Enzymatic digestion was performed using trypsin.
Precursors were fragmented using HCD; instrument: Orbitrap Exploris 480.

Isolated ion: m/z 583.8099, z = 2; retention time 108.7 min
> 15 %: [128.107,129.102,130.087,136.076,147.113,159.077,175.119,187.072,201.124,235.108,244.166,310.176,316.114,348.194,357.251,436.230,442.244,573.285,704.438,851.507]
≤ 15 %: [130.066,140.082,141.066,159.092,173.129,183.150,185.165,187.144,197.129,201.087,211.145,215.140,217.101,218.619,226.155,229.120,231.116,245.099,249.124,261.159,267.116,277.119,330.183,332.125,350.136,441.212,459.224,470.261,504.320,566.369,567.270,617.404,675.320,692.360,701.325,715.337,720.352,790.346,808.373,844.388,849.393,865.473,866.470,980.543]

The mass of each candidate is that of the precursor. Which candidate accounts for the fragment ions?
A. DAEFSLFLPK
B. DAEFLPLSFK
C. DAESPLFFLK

Select A (DAEFSLFLPK). The b and y ion matches total 10 for A, 6 for B and 5 for C.

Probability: 99%
Assigned peaks: y1-H2O = 129.102, y1-NH3 = 130.087, y1 = 147.113, a2 = 159.077, internal SL-CO = 173.129, internal LP-CO = 183.150, b2 = 187.072, internal AE = 201.087, internal SL = 201.124, internal LP = 211.145, y2-H2O = 226.155, internal FS = 235.108, y2 = 244.166, internal EF-CO = 249.124, internal LF = 261.159, internal EF = 277.119, b3 = 316.114, internal FSL-H2O = 330.183, internal FSL = 348.194, y3 = 357.251, y4 = 504.320, y5 = 617.404, y6 = 704.438, y7 = 851.507, y8 = 980.543